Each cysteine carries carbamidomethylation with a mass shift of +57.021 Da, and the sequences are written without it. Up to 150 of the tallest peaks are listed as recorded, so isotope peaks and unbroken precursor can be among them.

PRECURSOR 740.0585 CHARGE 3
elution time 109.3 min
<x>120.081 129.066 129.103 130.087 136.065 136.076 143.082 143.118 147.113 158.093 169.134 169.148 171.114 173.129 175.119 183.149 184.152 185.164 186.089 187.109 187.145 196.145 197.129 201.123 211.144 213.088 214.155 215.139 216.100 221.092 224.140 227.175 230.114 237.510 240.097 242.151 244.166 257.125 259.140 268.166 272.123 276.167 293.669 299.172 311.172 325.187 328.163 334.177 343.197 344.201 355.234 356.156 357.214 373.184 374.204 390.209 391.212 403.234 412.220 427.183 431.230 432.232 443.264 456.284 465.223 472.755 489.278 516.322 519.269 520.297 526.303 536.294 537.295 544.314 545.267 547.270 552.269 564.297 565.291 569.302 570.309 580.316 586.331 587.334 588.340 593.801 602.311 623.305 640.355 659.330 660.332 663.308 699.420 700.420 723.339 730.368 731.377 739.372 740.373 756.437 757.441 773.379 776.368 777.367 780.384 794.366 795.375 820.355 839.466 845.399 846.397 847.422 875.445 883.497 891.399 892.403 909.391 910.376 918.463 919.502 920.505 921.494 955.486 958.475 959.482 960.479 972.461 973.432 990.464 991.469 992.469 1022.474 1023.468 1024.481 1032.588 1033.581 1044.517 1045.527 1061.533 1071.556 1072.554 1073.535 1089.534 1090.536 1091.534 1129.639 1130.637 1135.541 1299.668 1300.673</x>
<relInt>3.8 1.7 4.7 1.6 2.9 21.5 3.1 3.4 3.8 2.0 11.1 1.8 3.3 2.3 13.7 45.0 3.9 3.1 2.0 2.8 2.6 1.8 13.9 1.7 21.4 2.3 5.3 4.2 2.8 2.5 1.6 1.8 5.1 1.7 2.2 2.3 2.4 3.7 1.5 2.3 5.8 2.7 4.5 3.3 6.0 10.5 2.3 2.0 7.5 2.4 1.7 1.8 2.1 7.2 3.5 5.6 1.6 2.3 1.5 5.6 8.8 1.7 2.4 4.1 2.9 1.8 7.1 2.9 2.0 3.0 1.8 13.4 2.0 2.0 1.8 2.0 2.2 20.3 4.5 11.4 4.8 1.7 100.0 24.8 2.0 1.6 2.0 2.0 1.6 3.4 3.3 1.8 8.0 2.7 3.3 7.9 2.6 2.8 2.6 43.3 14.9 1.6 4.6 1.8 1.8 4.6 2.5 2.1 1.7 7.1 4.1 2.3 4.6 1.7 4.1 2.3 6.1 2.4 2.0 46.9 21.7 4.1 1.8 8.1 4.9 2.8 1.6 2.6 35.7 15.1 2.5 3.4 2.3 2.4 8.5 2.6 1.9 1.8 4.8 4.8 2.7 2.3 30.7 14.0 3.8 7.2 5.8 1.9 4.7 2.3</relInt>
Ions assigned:
136.076 Imm-Y
143.118 a2
158.093 y1-NH3
169.134 int. VP-CO
171.114 b2
175.119 y1
183.149 int. PI-CO
184.152 int. PI-CO iso1
197.129 int. VP
211.144 int. PI
213.088 int. PD
216.100 int. NT
221.092 int. YG
257.125 int. QQ
259.140 y2-NH3
268.166 int. GIP
276.167 y2
293.669 y5 2+
299.172 b3
311.172 int. PVN
328.163 int. AQQ
334.177 int. IYG
373.184 y3-NH3
390.209 y3
391.212 y3 iso1
412.220 int. PVNT
427.183 int. PDVD
431.230 int. PIYG
432.232 int. PIYG iso1
465.223 int. AQQH
489.278 y4
544.314 int. PIYGI
545.267 b10 2+
569.302 y5-NH3
570.309 y5-NH3 iso1
586.331 y5
587.334 y5 iso1
588.340 y5 iso2
593.801 b11 2+
623.305 int. PDVDVP
699.420 y6
700.420 y6 iso1
756.437 y7
757.441 y7 iso1
776.368 b7
777.367 b7 iso1
875.445 b8
919.502 y8
920.505 y8 iso1
972.461 b9-H2O
973.432 b9-NH3
990.464 b9
991.469 b9 iso1
992.469 b9 iso2
1032.588 y9
1061.533 a10
1089.534 b10
1090.536 b10 iso1
1091.534 b10 iso2
1129.639 y10
1130.637 y10 iso1
1299.668 b12
1300.673 b12 iso1
Putative IDs:
* VAQQHPDVDVPIYGIPVNTR, probability 99%
Mods: none
Molecular formula: C99H156N28O30
Theoretical neutral mass: 2217.1542 Da
Precursor mass error: -0.2 ppm
Matched intensity: 69%
Protein's organism: Proteus mirabilis
Measured neutral mass: 2217.154 Da
Order taken from the database: V1-A2, Q4-D7
Probably co-isolated: LTQLLDAGM[+15.9949]NVMR/2 at m/z 739.38, with b2 215.139, b3 343.197, b4 456.284, y4 519.269, y7 794.366, y8 909.391, b9 959.482, y9 1022.474, b10 1073.535

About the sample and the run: Organisms in this study: Candida albicans and Proteus mirabilis HI4320. Sample details: strain: HI4320; medium: KBM cell culture medium; treatment: none (unconditioned medium); time: 5 h. Protein cleavage by trypsin. Instrument for these spectra: Q Exactive HF.